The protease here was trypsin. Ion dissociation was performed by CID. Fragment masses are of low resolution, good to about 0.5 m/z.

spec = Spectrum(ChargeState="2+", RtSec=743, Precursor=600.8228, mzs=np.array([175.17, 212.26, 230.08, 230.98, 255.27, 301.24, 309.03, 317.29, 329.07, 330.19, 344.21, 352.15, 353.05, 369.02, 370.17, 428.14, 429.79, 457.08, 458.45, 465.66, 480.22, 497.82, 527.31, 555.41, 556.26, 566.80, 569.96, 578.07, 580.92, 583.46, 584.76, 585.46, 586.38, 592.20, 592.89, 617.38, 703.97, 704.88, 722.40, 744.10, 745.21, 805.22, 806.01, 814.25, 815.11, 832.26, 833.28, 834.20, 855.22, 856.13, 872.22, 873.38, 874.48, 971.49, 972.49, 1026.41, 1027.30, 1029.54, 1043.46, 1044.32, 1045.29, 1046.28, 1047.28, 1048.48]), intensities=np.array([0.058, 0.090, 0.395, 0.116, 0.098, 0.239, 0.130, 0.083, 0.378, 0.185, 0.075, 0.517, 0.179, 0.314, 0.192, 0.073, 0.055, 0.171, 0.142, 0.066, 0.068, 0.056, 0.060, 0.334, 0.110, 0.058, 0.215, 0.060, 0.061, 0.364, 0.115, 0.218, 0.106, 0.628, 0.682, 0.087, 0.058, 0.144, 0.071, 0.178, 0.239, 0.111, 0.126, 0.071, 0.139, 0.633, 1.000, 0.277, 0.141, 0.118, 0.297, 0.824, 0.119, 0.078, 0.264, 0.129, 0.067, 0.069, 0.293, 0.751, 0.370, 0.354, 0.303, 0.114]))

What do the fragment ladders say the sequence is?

Precursor record: m/z 600.8228 | charge 2+ | neutral mass 1199.631 Da.

y ions in order from the C-terminus, measured from water plus a proton (19.018):
y1 175.17: +156.15 = R
y3 369.02: +193.85 = maybe G + H, or P + P; order not shown
y ion 744.10: +375.08 = an unassigned stretch
y ion 872.22: +128.12 = Q
Gap from the last y ion to MH+: 328.42 = V with the terminal +229.16

From the N-terminus, the b series, with one proton (1.007) as its origin:
b1 329.07: +328.06 = V with the terminal +229.16
b2 457.08: +128.01 = Q
b3 617.38: +160.30 = C(+57.02)
b5 832.26: +214.88 = maybe N + T, or Q + S; order not shown
b7 1026.41: +194.15 = maybe G + H, or P + P; order not shown
From the final b ion to the whole peptide (MH+ minus water): 156.22 = R

Combined: [+229.1629]-VQC[+57.0215]<gap 214.88><gap 194.15>R. These steps give only the mass of each gap.

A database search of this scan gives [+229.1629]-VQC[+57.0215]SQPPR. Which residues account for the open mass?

- SQ: calculated 215.091, observed 214.88
- PP: calculated 194.106, observed 194.15
Total: 1199.628 Da calculated, 1199.631 Da from the precursor.

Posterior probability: 99%
Fragment matches:
175.17 → y1
301.24 → a1
329.07 → b1
369.02 → y3
457.08 → b2
480.22 → y4-NH3
617.38 → b3
744.10 → y6
814.25 → b5-H2O
815.11 → b5-NH3
832.26 → b5
855.22 → y7-NH3
872.22 → y7
1026.41 → b7
1027.30 → b7 isotope